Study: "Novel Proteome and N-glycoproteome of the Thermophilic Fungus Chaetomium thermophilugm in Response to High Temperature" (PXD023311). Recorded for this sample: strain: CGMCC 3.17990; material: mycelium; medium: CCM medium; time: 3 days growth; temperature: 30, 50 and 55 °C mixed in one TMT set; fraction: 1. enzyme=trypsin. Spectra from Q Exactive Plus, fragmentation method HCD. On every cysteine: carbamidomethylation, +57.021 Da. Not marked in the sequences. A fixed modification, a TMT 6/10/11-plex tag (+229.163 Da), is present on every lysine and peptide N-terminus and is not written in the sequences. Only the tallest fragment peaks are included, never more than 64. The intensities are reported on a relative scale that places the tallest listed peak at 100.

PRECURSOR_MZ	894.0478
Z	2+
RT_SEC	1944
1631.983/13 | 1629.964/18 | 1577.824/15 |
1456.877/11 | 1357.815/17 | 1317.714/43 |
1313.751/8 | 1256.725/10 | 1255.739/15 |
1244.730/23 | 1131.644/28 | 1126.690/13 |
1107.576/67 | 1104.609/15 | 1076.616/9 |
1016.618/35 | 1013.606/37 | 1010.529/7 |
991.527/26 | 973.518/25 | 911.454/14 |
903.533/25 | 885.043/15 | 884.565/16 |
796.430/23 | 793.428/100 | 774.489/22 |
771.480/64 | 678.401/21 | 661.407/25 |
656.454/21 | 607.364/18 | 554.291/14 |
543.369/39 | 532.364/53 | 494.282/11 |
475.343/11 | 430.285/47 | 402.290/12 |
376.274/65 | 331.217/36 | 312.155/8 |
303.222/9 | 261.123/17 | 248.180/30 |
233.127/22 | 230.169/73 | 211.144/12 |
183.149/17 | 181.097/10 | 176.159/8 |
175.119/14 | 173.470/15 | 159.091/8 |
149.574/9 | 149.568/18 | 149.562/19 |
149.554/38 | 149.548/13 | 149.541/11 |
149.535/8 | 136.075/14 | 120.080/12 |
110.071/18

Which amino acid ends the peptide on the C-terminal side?
The residue is lysine (K).

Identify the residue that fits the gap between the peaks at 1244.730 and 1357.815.
Between the peaks lies a gap of 113.085, matching leucine or isoleucine (L/I), for which the residue mass is 113.084.

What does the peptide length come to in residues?
A total of 12 residues.

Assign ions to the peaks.
y1+	376.274
y2+	475.343
y3+	532.364
y4+	661.407
y5+	774.489
y6+	903.533
y7+	1016.618
y8+	1131.644
y9+	1244.730
y10+	1357.815
y11+	1456.877
b1+	331.217
b2+	430.285
b3+	543.369
b4+	656.454
b5+	771.480
b6+	884.565
b7+	1013.606
b8+	1126.690
b9+	1255.739
a1+	303.222
a2+	402.290
p-H2O++	885.043
cleaved tag	230.169

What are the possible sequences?
TVILDIEIEGVK
Estimated confidence: confident
Lower-ranked matches: nothing close
Likely also present: TYIADPTLPYPLPVDLEELHR (3+), giving y1+ 175.119, b2+ 494.282, b3+ 607.364, b4+ 678.401, b5+ 793.428, y6+ 796.430, y7+ 911.454, b7+ 991.527, y8+ 1010.529, b8+ 1104.609, y9+ 1107.576, y11+ 1317.714, y13+ 1577.824